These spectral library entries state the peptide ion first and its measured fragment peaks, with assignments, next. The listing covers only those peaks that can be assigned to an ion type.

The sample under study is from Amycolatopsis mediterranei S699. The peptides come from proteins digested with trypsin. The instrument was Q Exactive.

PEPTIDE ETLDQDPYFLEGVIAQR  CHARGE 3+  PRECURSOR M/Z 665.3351
175.118	22	y1
187.143	6	TL-CO internal
215.138	8	TL internal
243.133	8	LE internal
286.147	5	y2-NH3
300.152	6	LEG internal
303.178	8	y2
357.187	7	y3-NH3
374.211	42	y3
487.296	43	y4
586.359	10	y5
643.388	100	y6
684.282	10	b6-H2O
702.284	10	b6
772.430	62	y7
885.520	32	y8
962.403	25	b8
1032.573	8	y9
1109.479	18	b9
Reliability: 99%

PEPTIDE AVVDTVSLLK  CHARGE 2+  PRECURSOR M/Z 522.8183
74.061	4	Imm-T
84.081	4	Imm-K-NH3
86.097	80	Imm-L/I
129.102	4	y1-H2O
143.117	100	a2
169.096	4	VS-H2O internal
171.112	53	b2
187.107	6	VS internal
215.102	4	VD internal
260.195	6	y2
460.311	12	y4
559.385	4	y5
660.429	22	y6
775.450	42	y7
874.520	55	y8
Reliability: 99%